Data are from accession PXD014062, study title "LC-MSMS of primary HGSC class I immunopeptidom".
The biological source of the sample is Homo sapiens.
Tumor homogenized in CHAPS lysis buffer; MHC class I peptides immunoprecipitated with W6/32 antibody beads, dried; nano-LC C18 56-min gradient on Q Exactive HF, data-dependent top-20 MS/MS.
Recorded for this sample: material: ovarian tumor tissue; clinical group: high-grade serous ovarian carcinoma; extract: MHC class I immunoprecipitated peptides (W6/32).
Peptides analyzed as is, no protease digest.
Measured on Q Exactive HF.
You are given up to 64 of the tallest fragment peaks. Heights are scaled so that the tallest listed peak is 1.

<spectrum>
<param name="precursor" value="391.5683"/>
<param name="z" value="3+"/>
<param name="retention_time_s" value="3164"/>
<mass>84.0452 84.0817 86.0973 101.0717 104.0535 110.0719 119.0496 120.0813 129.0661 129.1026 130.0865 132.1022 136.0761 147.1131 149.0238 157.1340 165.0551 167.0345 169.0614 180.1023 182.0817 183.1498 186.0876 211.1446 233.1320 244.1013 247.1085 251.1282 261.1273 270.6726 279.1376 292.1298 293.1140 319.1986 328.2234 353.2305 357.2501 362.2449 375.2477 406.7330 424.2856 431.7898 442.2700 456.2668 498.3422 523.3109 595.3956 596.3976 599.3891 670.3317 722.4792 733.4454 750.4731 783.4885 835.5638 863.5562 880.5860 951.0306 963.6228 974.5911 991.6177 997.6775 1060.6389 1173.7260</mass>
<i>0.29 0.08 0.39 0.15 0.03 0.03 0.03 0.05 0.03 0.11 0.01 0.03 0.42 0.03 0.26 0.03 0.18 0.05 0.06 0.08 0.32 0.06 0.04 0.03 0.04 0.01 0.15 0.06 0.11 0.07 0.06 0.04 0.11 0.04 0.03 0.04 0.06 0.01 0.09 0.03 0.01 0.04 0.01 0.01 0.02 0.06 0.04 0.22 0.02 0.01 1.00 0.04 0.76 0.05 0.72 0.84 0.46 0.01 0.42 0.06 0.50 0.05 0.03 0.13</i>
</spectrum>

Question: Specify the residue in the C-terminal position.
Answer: Tyrosine, Y.

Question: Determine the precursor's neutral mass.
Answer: Applying (m/z − 1.00728) × 3 yields 1171.683 Da.

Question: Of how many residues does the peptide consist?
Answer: Peptide length = 9 residues.

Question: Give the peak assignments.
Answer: 84.0452: immonium Q-NH3, 86.0973: immonium L/I, 101.0717: immonium Q, 136.0761: immonium Y, 182.0817: y1, 270.6726: b4 2+, 292.1298: y2-H2O, 293.1140: y2-NH3, 319.1986: b5 2+, 523.3109: b4-NH3, 722.4792: a6, 733.4454: b6-NH3, 750.4731: b6, 835.5638: a7, 863.5562: b7, 963.6228: a8, 974.5911: b8-NH3, 991.6177: b8

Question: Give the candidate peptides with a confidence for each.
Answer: RVRQPILQY
Estimated probability: 0.99

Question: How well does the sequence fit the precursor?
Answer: That is an error of +0.4 ppm, since the calculated m/z is 391.5681.

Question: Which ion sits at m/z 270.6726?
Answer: The ion b4 2+ gives the peak at m/z 270.6726; it corresponds to the first 4 residues (RVRQ), charge 2+.

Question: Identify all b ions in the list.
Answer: b4, b5, b6, b7 and b8.